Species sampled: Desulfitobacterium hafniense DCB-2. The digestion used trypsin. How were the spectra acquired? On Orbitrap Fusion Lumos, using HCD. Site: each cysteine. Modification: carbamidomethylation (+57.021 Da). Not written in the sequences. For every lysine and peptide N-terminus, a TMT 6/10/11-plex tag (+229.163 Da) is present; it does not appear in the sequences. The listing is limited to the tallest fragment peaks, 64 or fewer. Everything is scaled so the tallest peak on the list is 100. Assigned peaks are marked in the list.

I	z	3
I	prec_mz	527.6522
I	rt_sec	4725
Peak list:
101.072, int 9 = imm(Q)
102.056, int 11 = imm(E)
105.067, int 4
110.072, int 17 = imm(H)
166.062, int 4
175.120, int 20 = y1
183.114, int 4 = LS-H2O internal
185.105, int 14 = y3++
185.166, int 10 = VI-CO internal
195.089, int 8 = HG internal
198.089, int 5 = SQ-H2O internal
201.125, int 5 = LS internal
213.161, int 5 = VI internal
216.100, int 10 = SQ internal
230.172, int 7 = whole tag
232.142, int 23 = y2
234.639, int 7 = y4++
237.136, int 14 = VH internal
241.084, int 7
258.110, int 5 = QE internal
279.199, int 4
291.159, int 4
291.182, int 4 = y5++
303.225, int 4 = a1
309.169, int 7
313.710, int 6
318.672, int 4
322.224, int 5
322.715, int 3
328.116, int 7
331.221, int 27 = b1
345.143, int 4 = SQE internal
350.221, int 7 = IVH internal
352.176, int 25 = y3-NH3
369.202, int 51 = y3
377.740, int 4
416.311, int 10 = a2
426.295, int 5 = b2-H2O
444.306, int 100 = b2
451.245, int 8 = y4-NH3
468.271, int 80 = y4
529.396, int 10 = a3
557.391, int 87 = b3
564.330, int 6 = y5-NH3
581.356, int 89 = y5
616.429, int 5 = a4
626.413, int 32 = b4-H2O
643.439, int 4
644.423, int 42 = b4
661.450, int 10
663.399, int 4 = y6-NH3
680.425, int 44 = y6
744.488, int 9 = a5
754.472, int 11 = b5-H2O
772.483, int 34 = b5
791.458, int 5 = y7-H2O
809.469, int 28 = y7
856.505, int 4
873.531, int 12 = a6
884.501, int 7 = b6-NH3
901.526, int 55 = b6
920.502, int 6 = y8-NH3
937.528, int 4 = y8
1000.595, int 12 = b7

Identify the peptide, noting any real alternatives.
TLLSQEVIVHGR
Assignment confidence: 99%
Lower-ranked matches: none